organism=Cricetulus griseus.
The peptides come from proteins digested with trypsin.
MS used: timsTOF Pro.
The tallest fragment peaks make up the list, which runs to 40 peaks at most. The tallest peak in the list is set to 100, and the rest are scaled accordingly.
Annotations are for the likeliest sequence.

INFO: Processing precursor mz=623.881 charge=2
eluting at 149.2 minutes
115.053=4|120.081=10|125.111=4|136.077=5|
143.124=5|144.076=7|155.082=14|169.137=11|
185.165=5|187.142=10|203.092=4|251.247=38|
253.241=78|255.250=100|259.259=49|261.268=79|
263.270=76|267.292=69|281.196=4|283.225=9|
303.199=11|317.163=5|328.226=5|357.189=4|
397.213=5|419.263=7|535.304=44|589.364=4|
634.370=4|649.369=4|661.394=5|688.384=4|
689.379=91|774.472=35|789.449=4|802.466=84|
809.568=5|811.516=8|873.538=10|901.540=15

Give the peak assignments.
{"b2": 535.304, "b4": 689.379, "b5": 802.466, "b6": 901.540, "y3-H2O": 328.226, "a5": 774.472, "a6": 873.538}

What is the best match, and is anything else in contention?
* [+304.2071]-TEPGLVLTL (fairly high)

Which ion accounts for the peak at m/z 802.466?
m/z: 802.466 | Ion: b5 | Description: the first 5 residues (TEPGL), charge 1+

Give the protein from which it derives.
Regulator of chromosome condensation (Rcc1, A0A9J7JUE9), residues 78 to 86; the same sequence is also encoded elsewhere (other genes: 2).